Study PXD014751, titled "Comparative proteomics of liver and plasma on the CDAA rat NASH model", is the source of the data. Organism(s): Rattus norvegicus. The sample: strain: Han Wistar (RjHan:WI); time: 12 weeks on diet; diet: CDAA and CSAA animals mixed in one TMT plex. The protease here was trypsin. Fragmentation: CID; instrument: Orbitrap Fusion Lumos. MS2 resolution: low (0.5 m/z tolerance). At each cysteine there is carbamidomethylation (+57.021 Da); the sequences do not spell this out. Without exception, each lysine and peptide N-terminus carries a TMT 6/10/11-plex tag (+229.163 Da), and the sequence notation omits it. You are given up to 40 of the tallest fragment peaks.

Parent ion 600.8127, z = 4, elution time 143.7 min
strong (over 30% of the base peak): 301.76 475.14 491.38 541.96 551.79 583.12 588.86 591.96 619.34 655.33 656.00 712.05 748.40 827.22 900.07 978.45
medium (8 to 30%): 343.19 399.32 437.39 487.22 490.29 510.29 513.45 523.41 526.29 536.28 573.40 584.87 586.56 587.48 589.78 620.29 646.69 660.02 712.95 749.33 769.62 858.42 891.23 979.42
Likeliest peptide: LFEEN(deam)DINLTHIESRPSR (highly likely, 95%)
Modifications: deamidation on N5 | Elemental formula: C101[13C]4H167N28[15N]O35 | Theoretical neutral mass: 2399.2284 Da | Error: -2.8 ppm | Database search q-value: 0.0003 | Protein match: Phenylalanine-4-hydroxylase (Pah, P04176) | Residues: 54-71 | Taxon: Rattus norvegicus
Fragment matches: y5 2+ at 301.76; y8 2+ at 491.38; y9 2+ at 541.96; y10 3+ at 399.32; y11 2+ at 655.33; y11 3+ at 437.39; y12 2+ at 712.05; y12 3+ at 475.14; y13 2+ at 769.62; y13 3+ at 513.45; y14 2+ at 827.22; y14 3+ at 551.79; b1 at 343.19; b2 at 490.29; b3 at 619.34; b4 at 748.40; b6 at 978.45; b9 2+ at 660.02; b13 2+ at 900.07; b13-H2O 2+ or y15 2+ at 891.23; b3 iso1 at 620.29; b4 iso1 at 749.33; b6 iso1 at 979.42